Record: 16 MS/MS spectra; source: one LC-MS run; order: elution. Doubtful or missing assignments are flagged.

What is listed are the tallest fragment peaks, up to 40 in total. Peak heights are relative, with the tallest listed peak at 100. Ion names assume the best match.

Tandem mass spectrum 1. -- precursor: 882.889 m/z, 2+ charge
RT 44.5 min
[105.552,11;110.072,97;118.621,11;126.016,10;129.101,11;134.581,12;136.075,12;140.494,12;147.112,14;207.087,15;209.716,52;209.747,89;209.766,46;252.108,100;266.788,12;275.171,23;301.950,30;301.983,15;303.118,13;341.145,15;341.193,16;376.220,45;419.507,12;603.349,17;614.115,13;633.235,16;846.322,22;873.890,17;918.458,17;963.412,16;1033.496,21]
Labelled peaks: 147.112: y1 +K | 275.171: y3 +GA | 376.220: y4 +T | 603.349: y6 +QV | 918.458: y9 +AED | 1033.496: y10 +D | 252.108: b2 +HN | 846.322: b7 | 129.101: y1-H2O | 873.890: parent-NH3^2+ | 110.072: H immonium | 136.075: Y immonium
Candidate peptides: {"HNC[Carbamidomethyl]GYVDAEDQVTGAK selected as M+1": 0.90}
Theoretical neutral mass: 1762.7581 Da; Matched intensity: 49%

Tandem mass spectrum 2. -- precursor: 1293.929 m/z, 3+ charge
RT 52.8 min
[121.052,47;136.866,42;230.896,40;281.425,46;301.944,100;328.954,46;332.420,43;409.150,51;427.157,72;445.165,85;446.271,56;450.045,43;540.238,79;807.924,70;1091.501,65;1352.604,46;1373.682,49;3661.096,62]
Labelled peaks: 446.271: y4 | 807.924: y14^2+ | 1352.604: y24^2+ | 445.165: b4 | 427.157: b4-H2O | 540.238: b5-H2O
Candidate peptides: {"ENNSISESEALENGENSQESDEKDKGQQQQVLASR selected as M+2": 0.60, "something else": 0.40}

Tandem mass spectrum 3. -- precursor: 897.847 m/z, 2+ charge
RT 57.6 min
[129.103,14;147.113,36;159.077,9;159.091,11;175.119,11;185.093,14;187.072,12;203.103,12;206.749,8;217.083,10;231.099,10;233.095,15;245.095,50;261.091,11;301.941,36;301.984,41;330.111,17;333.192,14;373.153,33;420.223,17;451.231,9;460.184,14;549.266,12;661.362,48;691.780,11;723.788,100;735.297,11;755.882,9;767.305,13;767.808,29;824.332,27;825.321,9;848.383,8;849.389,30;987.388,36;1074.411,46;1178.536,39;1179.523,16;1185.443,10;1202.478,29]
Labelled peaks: 147.113: y1 +K | 333.192: y2 +W | 420.223: y3 +S | 549.266: y4 +E | 824.332: y6 +C[Carbamidomethyl]D | 987.388: y7 +Y | 1074.411: y8 +S | 1202.478: y9 +Q | 723.788: y11^2+ +PM[Oxidation] | 767.305: y12^2+ +S | 261.091: b2 +EM | 129.103: y1-H2O | 1185.443: y9-NH3 | 330.111: b3-H2O | 233.095: a2 | 185.093: int. SP | 217.083: int. ES | 245.095: int. PM[Oxidation] | 373.153: int. PM[Oxidation]Q | 460.184: int. SPM[Oxidation]Q | 159.091: W immonium | 767.808: y12^2+ iso1
Candidate peptides: {"EMSPM[Oxidation]QSYC[Carbamidomethyl]DESWK selected as M+1": 0.99}
Theoretical neutral mass: 1792.6743 Da; Matched intensity: 63%

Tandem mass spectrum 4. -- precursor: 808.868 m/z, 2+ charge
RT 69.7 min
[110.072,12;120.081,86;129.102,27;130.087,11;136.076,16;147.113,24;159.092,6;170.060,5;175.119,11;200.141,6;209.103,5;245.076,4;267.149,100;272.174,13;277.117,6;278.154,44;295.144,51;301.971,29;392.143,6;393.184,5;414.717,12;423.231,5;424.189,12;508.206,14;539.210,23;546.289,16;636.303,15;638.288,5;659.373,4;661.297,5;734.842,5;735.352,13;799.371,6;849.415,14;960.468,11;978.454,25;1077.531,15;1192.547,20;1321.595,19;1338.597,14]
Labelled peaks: 147.113: y1 +K | 278.154: y2 +M | 393.184: y3 +D | 508.206: y4 +D | 636.303: y5 +K | 849.415: y7 +NV | 978.454: y8 +E | 1077.531: y9 +V | 1192.547: y10 +D | 1321.595: y11 +E | 661.297: y11^2+ | 734.842: y12^2+ +F | 295.144: b2 +FF | 424.189: b3 +E | 539.210: b4 +D | 638.288: b5 +V | 1338.597: b11 | 129.102: y1-H2O | 130.087: y1-NH3 | 267.149: a2 | 799.371: parent-H2O^2+ | 245.076: int. ED | 277.117: int. FE | 392.143: int. FED | 120.081: F immonium
Candidate peptides: {"FFEDVENVKDDMK selected as M+1": 0.99}
Theoretical neutral mass: 1614.7236 Da; Matched intensity: 77%

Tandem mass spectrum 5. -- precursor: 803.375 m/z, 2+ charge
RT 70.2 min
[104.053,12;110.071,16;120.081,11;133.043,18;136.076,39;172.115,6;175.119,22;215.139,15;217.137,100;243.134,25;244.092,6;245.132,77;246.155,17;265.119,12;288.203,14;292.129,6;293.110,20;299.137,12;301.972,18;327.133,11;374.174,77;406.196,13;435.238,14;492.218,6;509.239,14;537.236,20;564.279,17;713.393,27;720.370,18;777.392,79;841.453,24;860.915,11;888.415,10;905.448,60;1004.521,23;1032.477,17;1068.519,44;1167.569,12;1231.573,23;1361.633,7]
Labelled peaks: 175.119: y1 +R | 288.203: y2 +I | 435.238: y3 +M[Oxidation] | 564.279: y4 +E | 720.370: y6 +GV | 777.392: y7 +G | 905.448: y8 +Q | 1068.519: y9 +Y | 1231.573: y10 +Y | 245.132: b2 +ML | 374.174: b3 +E | 537.236: b4 +Y | 713.393: y7-CH4SO | 841.453: y8-CH4SO | 888.415: y8-NH3 | 1004.521: y9-CH4SO | 217.137: a2 | 509.239: a4 | 215.139: int. LE-CO | 243.134: int. LE | 265.119: int. EY-CO | 292.129: int. YQ | 293.110: int. EY | 299.137: int. YY-CO | 327.133: int. YY | 406.196: int. LEY | 104.053: M immonium | 136.076: Y immonium
Candidate peptides: {"MLEYYQGGVEM[Oxidation]IR selected as M+1": 0.99}
Theoretical neutral mass: 1603.7375 Da; Matched intensity: 85%

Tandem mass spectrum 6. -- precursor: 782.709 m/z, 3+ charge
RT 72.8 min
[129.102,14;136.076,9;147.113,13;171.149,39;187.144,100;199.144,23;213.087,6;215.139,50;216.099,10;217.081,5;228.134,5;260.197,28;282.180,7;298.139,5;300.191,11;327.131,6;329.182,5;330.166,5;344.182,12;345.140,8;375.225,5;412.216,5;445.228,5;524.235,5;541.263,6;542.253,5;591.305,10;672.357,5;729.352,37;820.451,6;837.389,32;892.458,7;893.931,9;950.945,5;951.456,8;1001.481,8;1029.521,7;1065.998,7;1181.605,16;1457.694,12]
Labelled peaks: 147.113: y1 +K | 260.197: y2 +L | 375.225: y3 +D | 892.458: y8 | 1029.521: y9 +H | 1457.694: y13 | 729.352: y13^2+ | 837.389: y15^2+ +SE | 893.931: y16^2+ +I | 950.945: y17^2+ +N | 1001.481: y18^2+ +T | 1065.998: y19^2+ +E | 215.139: b2 +TL | 344.182: b3 +E | 445.228: b4 +T | 672.357: b6 +NI | 129.102: y1-H2O | 541.263: b5-H2O | 187.144: a2 | 216.099: int. TN | 217.081: int. SE | 228.134: int. NI | 298.139: int. PEA | 327.131: int. ETN-H2O | 329.182: int. TNI | 330.166: int. ISE | 345.140: int. ETN
Candidate peptides: {"TLETNISEPEAMHSETSLDLK selected as M+1": 0.99}
Theoretical neutral mass: 2344.1104 Da; Matched intensity: 73%

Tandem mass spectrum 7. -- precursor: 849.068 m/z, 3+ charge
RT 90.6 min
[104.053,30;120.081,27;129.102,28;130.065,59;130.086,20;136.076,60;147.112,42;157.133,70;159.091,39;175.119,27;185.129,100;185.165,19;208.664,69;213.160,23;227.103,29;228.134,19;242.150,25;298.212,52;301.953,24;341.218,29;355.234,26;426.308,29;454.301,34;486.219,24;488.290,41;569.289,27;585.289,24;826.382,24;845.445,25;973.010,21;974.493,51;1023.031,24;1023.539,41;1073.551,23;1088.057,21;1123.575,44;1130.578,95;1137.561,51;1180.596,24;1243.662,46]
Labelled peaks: 175.119: y1 +R | 826.382: y7 | 1137.561: y10 +PTL | 569.289: y10^2+ | 104.053: M immonium | 136.076: Y immonium | 159.091: W immonium
Candidate peptides: {"GAMTNEVYQINWPTLNGEDVHR selected as M+1": 0.45, "GAMTN[Deamidated]EVYQINWPTLNGEDVHR": 0.10, "GAMTNEVYQIN[Deamidated]WPTLNGEDVHR": 0.05, "something else": 0.40}
Either deamidation, or the instrument picked a heavier isotope.

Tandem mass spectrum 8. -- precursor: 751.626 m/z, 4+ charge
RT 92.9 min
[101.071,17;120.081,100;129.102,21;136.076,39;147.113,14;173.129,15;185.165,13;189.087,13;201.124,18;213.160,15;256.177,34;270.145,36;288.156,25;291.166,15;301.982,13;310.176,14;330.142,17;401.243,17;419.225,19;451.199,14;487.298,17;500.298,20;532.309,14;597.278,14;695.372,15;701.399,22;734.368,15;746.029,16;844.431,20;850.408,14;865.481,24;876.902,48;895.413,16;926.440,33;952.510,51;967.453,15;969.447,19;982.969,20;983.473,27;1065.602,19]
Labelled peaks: 147.113: y1 +K | 291.166: y3 +GS | 419.225: y4 +Q | 532.309: y5 +I | 695.372: y6 +Y | 865.481: y8 +LG | 952.510: y9 +S | 1065.602: y10 +L | 256.177: b2 +RV | 500.298: b4 +PF | 844.431: b7 +TQD | 895.413: b15^2+ | 597.278: b15^3+ | 129.102: y1-H2O | 120.081: b2-NH3^2+ | 173.129: int. LS-CO | 201.124: int. LS | 101.071: Q immonium | 136.076: Y immonium
Candidate peptides: {"RVPFTQDIDDKEANC[Carbamidomethyl]FLSLGYIQGSK selected as M+2": 0.90}
Theoretical neutral mass: 3000.4651 Da; Matched intensity: 53%

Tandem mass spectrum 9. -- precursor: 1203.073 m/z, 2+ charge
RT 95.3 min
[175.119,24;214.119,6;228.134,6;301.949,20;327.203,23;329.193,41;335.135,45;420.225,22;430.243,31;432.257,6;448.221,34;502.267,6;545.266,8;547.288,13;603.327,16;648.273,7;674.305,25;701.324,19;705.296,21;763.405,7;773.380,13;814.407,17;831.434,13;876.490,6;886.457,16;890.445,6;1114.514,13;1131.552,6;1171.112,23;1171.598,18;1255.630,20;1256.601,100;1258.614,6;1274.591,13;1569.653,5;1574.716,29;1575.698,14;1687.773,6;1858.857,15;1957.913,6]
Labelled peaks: 175.119: y1 +R | 329.193: y3 +PG | 430.243: y4 +T | 545.266: y5 +D | 674.305: y6 +E | 773.380: y7 +V | 886.457: y8 +L | 1274.591: y11 +W[Oxidation]AD | 1574.716: y14 +GDQ | 1687.773: y15 +I | 1858.857: y17 +GN | 1957.913: y18 +V | 335.135: b3 +GYN | 448.221: b4 +I | 547.288: b5 +V | 831.434: b8 +GNI | 1131.552: b11 +GDQ | 1256.601: y11-H2O | 701.324: b7-NH3 | 814.407: b8-NH3 | 1114.514: b11-NH3 | 420.225: a4 | 228.134: int. NI | 327.203: int. NIV
Candidate peptides: {"GYNIVGNIGDQW[Oxidation]ADLVEDTPGR": 0.70, "something else": 0.30}

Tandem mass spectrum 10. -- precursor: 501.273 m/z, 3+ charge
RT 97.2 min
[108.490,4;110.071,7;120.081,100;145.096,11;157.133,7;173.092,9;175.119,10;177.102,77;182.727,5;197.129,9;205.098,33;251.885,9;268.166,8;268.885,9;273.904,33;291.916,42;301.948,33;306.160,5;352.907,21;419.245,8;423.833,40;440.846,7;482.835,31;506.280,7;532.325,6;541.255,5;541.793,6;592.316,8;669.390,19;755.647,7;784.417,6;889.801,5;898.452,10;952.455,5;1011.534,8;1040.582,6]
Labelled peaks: 175.119: y1 +R | 306.160: y2 +M | 419.245: y3 +L | 532.325: y4 +L | 669.390: y5 +H | 784.417: y6 +D | 898.452: y7 +N | 1011.534: y8 +L | 506.280: y8^2+ | 592.316: y10^2+ +TA | 205.098: b2 +GF | 541.793: b10^2+ | 952.455: b9-NH3 | 177.102: a2 | 145.096: int. TA-CO | 173.092: int. TA | 110.071: H immonium | 120.081: F immonium
Candidate peptides: {"GFLTALNDHLLMR selected as M+1": 0.99}
Theoretical neutral mass: 1499.7919 Da; Matched intensity: 54%

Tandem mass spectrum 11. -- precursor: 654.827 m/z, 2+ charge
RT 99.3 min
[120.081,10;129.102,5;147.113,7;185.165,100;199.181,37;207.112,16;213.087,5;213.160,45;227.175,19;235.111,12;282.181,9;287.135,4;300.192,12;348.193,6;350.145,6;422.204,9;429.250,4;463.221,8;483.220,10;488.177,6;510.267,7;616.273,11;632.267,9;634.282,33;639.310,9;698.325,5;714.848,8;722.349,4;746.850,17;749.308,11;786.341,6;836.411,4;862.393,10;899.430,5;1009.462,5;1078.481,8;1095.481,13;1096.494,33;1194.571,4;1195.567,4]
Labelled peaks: 147.113: y1 +K | 422.204: y3 +GW[Dioxidation] | 634.282: y5 +PD | 749.308: y6 +D | 862.393: y7 +L | 1009.462: y8 +F | 1096.494: y9 +S | 1195.567: y10 +V | 213.160: b2 +IV | 300.192: b3 +S | 129.102: y1-H2O | 616.273: y5-H2O | 1078.481: y9-H2O | 282.181: b3-H2O | 429.250: b4-H2O | 185.165: a2 | 213.087: int. DP | 348.193: int. SFL | 463.221: int. SFLD | 488.177: int. PDGW[Dioxidation] | 120.081: F immonium
Candidate peptides: {"IVSFLDPDGW[Dioxidation]K": 0.90}
Theoretical neutral mass: 1307.6398 Da; Matched intensity: 64%

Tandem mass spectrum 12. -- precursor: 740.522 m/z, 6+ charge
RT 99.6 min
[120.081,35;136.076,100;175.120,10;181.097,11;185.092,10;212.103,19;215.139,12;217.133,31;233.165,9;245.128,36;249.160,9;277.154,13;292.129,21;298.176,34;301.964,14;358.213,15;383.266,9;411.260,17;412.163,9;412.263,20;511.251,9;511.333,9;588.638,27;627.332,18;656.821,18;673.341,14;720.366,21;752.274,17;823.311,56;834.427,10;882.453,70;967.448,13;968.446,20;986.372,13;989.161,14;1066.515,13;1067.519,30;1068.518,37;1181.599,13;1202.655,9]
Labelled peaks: 175.120: y1 +R | 673.341: y5 | 627.332: y10^2+ | 720.366: y12^2+ +GE | 882.453: y15^2+ +PNI | 588.638: y15^3+ | 752.274: b6 | 823.311: b7 +A | 986.372: b8 +Y | 212.103: int. PN | 217.133: int. PF-CO | 245.128: int. PF | 292.129: int. YQ | 358.213: int. PFI | 511.251: int. PNIGE | 120.081: F immonium | 136.076: Y immonium
Candidate peptides: {"FM[Oxidation]EPC[Carbamidomethyl]AAYQPFIFAAGNHEIDFVPNIGEPHAFKPYTHR selected as M+3": 0.50, "FM[Oxidation]EPC[Carbamidomethyl]AAYQPFIFAAGN[Deamidated]HEIDFVPNIGEPHAFKPYTHR selected as M+2": 0.05, "something else": 0.45}
Either deamidation, or the instrument picked a heavier isotope.

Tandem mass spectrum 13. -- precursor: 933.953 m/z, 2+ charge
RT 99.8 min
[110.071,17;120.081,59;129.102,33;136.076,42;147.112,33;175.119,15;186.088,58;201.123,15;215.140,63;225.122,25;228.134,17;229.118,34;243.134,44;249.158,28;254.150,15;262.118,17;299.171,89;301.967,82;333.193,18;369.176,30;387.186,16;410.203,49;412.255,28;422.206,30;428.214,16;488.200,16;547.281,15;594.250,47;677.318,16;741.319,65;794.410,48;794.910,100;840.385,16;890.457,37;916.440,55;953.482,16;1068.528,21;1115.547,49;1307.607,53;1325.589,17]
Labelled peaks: 147.112: y1 +K | 422.206: y4 +AGM[Oxidation] | 594.250: y6 +GD | 741.319: y7 +F | 840.385: y8 +V | 953.482: y9 +L | 1325.589: y12 +EQD | 243.134: b2 +EL | 428.214: b4 +GQ | 129.102: y1-H2O | 677.318: y7-CH4SO | 1307.607: y12-H2O | 225.122: b2-H2O | 410.203: b4-H2O | 215.140: a2 | 299.171: int. LGQ | 412.255: int. LGQL | 120.081: F immonium
Candidate peptides: {"ELGQLEQDLVFGDAGM[Oxidation]K selected as M+1": 0.99}
Theoretical neutral mass: 1864.8877 Da; Matched intensity: 48%

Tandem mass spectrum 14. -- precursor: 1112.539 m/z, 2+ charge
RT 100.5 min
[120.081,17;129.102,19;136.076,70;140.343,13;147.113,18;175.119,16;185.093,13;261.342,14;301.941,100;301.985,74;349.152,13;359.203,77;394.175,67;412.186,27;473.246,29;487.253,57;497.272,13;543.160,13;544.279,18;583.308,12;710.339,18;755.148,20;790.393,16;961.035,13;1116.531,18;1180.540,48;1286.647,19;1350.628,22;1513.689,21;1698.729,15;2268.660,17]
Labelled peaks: 175.119: y1 +R | 359.203: y3 +PS | 473.246: y4 +N | 544.279: y5 +A | 790.393: y7 +M[Oxidation]V | 1180.540: y10 +FQD | 1350.628: y12 +GI | 1513.689: y13 +Y | 412.186: b3 +FTY | 710.339: b6 +INA | 1286.647: y12-CH4SO | 394.175: b3-H2O | 185.093: int. PS | 349.152: int. NAY | 120.081: F immonium | 136.076: Y immonium
Candidate peptides: {"FTYINAYGIFQDM[Oxidation]VANPSR selected as M+1": 0.98}
Theoretical neutral mass: 2222.0466 Da; Matched intensity: 54%

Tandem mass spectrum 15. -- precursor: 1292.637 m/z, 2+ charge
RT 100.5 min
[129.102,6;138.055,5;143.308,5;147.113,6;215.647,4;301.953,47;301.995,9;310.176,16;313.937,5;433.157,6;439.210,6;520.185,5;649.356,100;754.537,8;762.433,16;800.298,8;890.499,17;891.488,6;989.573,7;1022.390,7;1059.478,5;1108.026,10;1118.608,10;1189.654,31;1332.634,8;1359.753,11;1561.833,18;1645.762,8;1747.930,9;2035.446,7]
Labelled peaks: 147.113: y1 +K | 310.176: y2 +Y | 649.356: y5 +PIE | 762.433: y6 +L | 890.499: y7 +Q | 989.573: y8 +V | 1118.608: y9 +E | 1189.654: y10 +A | 1359.753: y12 +GI | 1561.833: y14 +TT | 1747.930: y15 +W | 433.157: b4 | 520.185: b5 +S | 129.102: y1-H2O
Candidate peptides: {"SSEESSTQWTTGIAEVQLPIEYK selected as M+1": 0.99}
Theoretical neutral mass: 2582.2388 Da; Matched intensity: 64%

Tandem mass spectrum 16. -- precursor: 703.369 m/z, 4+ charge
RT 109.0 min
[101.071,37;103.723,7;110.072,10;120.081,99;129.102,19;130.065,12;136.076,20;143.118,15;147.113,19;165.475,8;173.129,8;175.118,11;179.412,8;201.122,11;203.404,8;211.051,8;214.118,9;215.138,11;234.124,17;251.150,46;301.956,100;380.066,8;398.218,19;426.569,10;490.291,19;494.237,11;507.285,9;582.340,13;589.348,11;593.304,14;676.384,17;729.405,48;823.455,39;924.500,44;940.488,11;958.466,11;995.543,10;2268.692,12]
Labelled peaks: 147.113: y1 +K | 490.291: y4 +LTE | 589.348: y5 +V | 676.384: y6 +S | 823.455: y7 +F | 924.500: y8 +T | 995.543: y9 +A | 251.150: b2 +LH | 398.218: b3 +F | 582.340: b5 +LA | 729.405: b6 +F | 129.102: y1-H2O | 215.138: int. LT | 101.071: Q immonium | 110.072: H immonium | 120.081: F immonium
Candidate peptides: {"LHFLAFPNDKFDLQQATFSVLTEK selected as M+1": 0.85, "LHFLAFPN[Deamidated]DKFDLQQATFSVLTEK": 0.10}
Either deamidation, or the instrument picked a heavier isotope.
Theoretical neutral mass: 2808.4487 Da; Matched intensity: 58%

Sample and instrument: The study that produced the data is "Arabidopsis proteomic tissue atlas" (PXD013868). Material from Arabidopsis thaliana was analysed. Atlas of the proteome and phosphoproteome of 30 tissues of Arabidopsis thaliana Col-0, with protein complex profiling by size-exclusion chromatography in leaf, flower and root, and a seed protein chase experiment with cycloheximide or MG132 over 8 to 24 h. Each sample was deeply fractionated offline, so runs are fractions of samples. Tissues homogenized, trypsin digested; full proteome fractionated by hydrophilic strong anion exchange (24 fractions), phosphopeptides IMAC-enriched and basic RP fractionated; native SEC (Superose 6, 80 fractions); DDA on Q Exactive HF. Recorded for this sample: strain: Columbia-0; genotype: wild type. Protein digestion was performed with trypsin. Recorded with HCD fragmentation (instrument: Q Exactive HF).